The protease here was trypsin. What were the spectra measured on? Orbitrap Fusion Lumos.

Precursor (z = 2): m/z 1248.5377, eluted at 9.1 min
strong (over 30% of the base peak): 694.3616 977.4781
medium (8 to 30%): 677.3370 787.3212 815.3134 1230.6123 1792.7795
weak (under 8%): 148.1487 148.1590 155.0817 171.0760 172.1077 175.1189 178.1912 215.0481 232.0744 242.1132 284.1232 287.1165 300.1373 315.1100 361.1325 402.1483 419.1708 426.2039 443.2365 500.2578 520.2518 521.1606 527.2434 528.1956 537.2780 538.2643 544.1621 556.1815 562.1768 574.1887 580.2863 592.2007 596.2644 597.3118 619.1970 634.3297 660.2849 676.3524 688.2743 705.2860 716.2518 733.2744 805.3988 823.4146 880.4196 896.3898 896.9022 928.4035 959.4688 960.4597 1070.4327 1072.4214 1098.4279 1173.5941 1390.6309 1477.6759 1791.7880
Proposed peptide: AC(cam)TSGDLPGC(cam)SC(cam)GPVPGEPPGPGNR
Est. probability: 99%
Formula: C100H158N32O37S3; Precursor error: -0.8 ppm; Cleavages seen: 15 of 24; Neutral mass: 2495.061 Da; Residues the ladder does not order: A1-C2, T3-D6, P8-C10, P14-V15, P22-N24
Interpreted peaks: 175.1189 -> y1 +R, 443.2365 -> y4 +PGN, 500.2578 -> y5 +G, 597.3118 -> y6 +P, 694.3616 -> y7 +P, 823.4146 -> y8 +E, 880.4196 -> y9 +G, 977.4781 -> y10 +P, 1173.5941 -> y12 +PV, 1230.6123 -> y13 +G, 1390.6309 -> y14 +C(cam), 1477.6759 -> y15 +S, 1791.7880 -> y18 +PGC(cam), 896.3898 -> y18(2+), 232.0744 -> b2 +AC(cam), 592.2007 -> b6, 705.2860 -> b7 +L, 426.2039 -> y4-NH3, 580.2863 -> y6-NH3, 677.3370 -> y7-NH3, 805.3988 -> y8-H2O, 959.4688 -> y10-H2O, 960.4597 -> y10-NH3, 315.1100 -> b3-H2O, 402.1483 -> b4-H2O, 574.1887 -> b6-H2O, 155.0817 -> PG internal, 284.1232 -> PGE internal, 361.1325 -> TSGD internal, 520.2518 -> PPGPGN internal, 562.1768 -> PGC(cam)SC(cam) internal, 619.1970 -> PGC(cam)SC(cam)G internal